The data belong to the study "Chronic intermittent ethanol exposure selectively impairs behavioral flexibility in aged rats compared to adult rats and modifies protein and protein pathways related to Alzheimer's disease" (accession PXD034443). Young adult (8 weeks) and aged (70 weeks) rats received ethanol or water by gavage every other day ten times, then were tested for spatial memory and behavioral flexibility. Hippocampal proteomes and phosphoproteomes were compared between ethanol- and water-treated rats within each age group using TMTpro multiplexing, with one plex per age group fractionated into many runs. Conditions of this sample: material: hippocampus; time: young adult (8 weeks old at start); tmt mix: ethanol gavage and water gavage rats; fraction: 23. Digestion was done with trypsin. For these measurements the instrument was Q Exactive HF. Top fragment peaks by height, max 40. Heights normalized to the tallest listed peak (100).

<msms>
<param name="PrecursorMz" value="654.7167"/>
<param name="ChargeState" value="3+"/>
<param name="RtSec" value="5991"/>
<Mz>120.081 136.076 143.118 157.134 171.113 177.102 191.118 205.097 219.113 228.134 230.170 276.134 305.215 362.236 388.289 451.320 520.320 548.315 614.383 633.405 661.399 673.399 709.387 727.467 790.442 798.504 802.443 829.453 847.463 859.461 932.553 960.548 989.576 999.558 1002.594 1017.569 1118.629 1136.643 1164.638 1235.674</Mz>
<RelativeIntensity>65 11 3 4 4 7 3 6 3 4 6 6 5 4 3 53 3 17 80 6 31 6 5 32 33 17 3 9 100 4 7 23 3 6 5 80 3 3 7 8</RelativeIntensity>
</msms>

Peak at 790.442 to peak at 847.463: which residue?
A gap of 57.021 fits glycine (G), residue mass 57.021.

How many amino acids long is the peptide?
12 residues long.

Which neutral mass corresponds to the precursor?
In daltons, 1961.128, from (m/z − 1.00728) × 3.

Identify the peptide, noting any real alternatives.
[TMTpro]-GWLEGLGFALYK[TMTpro], probability 0.99

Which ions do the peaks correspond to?
847.46 → b5
614.38 → y2
1017.57 → b7
120.08 → imm F
451.32 → y1
790.44 → b4
727.47 → y3
661.40 → b3
960.55 → b6
798.50 → y4
548.32 → b2
136.08 → imm Y
829.45 → b5-H2O
1235.67 → b9
1164.64 → b8
177.10 → int. GF-CO
932.55 → a6
633.41 → a3
276.13 → int. GFA
205.10 → int. GF
999.56 → b7-H2O
305.22 → intact tag
1002.59 → y6
362.24 → b1
228.13 → int. GLG
171.11 → int. GL
1136.64 → a8
143.12 → int. GL-CO
520.32 → a2
989.58 → a7
219.11 → int. FA
191.12 → int. FA-CO

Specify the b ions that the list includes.
b1, b2, b3, b4, b5, b6, b7, b8 and b9.